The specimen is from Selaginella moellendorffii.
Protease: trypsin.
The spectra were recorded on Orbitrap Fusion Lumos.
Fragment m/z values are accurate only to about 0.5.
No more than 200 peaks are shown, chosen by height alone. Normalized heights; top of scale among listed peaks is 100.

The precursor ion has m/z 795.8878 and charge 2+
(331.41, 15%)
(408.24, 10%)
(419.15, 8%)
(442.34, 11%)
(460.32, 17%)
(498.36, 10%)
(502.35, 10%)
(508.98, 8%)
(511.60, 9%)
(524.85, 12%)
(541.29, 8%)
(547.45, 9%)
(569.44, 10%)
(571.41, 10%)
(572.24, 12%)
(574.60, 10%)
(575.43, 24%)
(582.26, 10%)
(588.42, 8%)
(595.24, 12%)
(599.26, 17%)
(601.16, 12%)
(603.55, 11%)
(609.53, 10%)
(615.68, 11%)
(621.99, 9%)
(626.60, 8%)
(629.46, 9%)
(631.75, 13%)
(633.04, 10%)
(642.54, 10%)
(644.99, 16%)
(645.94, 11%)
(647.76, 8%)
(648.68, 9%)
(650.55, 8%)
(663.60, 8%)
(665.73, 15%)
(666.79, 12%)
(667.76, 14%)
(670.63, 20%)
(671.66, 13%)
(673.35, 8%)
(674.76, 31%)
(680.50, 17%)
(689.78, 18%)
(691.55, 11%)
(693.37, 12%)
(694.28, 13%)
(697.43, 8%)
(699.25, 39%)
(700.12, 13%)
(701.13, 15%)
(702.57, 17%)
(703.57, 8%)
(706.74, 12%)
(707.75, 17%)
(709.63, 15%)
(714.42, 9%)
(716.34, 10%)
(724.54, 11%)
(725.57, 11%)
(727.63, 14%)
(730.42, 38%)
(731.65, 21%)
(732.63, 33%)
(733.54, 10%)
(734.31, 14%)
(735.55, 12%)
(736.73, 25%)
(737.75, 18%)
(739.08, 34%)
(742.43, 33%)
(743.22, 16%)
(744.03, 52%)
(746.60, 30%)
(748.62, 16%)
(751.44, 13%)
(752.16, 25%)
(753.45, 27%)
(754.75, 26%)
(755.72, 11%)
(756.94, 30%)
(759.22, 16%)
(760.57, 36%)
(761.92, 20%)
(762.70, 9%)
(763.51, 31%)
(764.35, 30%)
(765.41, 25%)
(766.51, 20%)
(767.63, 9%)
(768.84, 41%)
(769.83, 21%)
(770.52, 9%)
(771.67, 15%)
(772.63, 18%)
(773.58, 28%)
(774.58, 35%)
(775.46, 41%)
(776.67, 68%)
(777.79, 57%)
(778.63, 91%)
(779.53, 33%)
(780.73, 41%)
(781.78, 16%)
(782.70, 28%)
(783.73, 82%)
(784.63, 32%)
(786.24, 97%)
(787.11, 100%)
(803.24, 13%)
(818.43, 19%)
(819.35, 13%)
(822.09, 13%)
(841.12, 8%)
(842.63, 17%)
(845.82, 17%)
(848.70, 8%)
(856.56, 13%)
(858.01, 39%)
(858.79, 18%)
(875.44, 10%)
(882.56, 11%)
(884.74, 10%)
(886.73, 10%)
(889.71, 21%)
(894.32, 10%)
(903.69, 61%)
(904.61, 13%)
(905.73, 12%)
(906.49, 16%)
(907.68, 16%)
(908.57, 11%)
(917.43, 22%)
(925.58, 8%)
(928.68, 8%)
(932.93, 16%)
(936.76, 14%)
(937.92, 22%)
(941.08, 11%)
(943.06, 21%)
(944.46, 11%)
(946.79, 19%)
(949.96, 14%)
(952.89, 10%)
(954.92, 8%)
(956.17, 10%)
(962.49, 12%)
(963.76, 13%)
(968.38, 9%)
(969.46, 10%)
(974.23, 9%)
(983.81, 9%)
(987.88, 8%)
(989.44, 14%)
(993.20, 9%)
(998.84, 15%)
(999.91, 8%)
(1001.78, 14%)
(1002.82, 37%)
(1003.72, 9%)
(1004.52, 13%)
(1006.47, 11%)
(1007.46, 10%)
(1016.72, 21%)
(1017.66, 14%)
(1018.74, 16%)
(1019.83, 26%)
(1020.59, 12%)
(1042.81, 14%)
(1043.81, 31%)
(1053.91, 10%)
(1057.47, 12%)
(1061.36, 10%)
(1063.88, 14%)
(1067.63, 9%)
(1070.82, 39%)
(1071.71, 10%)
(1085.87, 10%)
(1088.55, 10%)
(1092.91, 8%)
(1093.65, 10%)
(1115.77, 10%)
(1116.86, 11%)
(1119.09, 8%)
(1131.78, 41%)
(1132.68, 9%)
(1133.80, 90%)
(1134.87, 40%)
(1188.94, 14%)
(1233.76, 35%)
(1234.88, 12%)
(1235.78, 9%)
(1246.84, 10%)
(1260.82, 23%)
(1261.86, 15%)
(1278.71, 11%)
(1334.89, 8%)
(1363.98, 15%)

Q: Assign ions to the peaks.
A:
787.11 p-H2O++
1133.80 y10
903.69 y8
1131.78 b11
1134.87 y10 isotope
1002.82 y9
674.76 y6
575.43 y5
1260.82 b12
1016.72 b10
460.32 y4
1261.86 b12 isotope
331.41 y3
1017.66 b10 isotope
904.61 y8 isotope
571.41 b6-H2O
1246.84 y11
1132.68 b11 isotope
1003.72 y9 isotope

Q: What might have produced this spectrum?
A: GEASIMVTQVDEPSK
Conf.: 99%